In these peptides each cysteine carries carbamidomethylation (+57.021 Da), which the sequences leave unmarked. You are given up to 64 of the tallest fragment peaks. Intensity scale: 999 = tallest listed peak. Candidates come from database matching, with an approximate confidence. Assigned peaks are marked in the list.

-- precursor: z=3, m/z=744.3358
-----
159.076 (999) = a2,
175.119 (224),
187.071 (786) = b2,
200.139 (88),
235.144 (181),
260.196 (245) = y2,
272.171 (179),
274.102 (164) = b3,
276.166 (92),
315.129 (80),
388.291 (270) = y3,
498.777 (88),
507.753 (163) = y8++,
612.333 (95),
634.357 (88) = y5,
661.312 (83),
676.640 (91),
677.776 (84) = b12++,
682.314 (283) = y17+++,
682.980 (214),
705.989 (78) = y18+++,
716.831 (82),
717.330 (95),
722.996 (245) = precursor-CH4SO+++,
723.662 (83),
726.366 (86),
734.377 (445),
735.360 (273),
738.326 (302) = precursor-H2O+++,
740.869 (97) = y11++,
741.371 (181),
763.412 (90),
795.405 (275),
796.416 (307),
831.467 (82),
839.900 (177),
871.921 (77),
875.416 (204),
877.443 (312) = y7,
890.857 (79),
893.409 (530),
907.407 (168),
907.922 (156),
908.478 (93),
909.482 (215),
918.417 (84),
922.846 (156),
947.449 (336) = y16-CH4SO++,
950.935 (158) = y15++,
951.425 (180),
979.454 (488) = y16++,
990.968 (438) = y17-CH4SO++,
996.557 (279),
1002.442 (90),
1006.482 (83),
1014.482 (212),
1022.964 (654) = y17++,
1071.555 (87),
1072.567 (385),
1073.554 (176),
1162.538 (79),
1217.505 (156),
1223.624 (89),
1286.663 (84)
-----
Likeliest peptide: DASGSAM(+15.99)DRYFHNEMDKLK
Estimated confidence: very high
Modified residues: oxidation on M7 | Molecular formula: C93H143N27O33S2 | Calculated mass: 2229.9783 Da | Precursor error: +3.3 ppm | Bonds covered: 10 of 18 | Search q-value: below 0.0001 | Order taken from the database: S5-D8, R9-F11, N13-E14, M15-D16, L18-K19

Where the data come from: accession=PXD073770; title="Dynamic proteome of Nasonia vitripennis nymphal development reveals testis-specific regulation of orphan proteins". Sample from Nasonia vitripennis. enzyme=trypsin. Measured on Q Exactive HF.